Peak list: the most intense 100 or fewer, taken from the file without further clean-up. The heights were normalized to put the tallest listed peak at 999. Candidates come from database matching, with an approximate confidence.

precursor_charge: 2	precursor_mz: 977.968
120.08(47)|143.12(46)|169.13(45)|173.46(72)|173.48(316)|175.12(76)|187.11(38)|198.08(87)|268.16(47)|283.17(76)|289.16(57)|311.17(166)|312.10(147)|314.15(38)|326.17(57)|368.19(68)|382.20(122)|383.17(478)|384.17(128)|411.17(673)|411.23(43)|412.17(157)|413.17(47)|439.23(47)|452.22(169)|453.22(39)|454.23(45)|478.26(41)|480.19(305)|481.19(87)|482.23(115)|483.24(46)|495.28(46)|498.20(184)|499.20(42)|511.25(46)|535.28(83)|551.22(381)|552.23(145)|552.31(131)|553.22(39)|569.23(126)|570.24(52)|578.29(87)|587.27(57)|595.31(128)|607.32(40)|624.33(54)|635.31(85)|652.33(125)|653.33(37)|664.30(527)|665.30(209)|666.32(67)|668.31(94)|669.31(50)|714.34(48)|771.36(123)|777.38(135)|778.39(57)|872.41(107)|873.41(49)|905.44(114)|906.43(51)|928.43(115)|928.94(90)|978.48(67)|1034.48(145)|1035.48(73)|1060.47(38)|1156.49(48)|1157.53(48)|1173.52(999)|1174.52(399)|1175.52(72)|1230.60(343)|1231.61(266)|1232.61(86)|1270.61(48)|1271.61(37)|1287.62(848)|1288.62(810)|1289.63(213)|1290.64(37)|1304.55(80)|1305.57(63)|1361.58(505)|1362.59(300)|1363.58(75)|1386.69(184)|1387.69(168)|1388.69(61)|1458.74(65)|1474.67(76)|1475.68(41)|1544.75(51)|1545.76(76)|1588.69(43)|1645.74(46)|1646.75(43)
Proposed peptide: C(pyrocam)PAVSAVGPVEQLPDYNR - fair
Precursor neutral mass: 1953.921 Da
Interpreted peaks: 175.12 -> y1 | 187.11 -> internal-VS | 268.16 -> internal-PAV | 289.16 -> y2 | 312.10 -> b3 | 326.17 -> internal-PVE | 383.17 -> a4 | 384.17 -> a4 isotope | 411.17 -> b4 | 412.17 -> b4 isotope | 452.22 -> y3 | 453.22 -> y3 isotope | 454.23 -> internal-PVEQ | 480.19 -> b5-H2O | 481.19 -> b5-H2O isotope | 498.20 -> b5 | 499.20 -> b5 isotope | 551.22 -> b6-H2O | 552.23 -> b6-H2O isotope | 553.22 -> b6-H2O 2nd isotope | 569.23 -> b6 | 570.24 -> b6 isotope | 635.31 -> y11-H2O 2+ | 664.30 -> y5 | 665.30 -> y5 isotope | 668.31 -> b7 | 669.31 -> b7 isotope | 777.38 -> y6 | 905.44 -> y7 | 1034.48 -> y8 | 1035.48 -> y8 isotope | 1230.60 -> y10 | 1231.61 -> y10 isotope | 1232.61 -> y10 2nd isotope | 1287.62 -> y11 | 1288.62 -> y11 isotope | 1289.63 -> y11 2nd isotope | 1290.64 -> y11 3rd isotope | 1386.69 -> y12 | 1387.69 -> y12 isotope | 1388.69 -> y12 2nd isotope | 1544.75 -> y14 | 1545.76 -> y14 isotope

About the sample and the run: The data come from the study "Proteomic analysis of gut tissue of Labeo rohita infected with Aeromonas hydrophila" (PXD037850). Biological source: Labeo rohita. Sample details: material: intestine tissue; treatment: vehicle (PBS injection); time: 48 hours post infection. The digesting enzyme was trypsin. The fragmentation method was HCD, and the measurements were made on Orbitrap Fusion.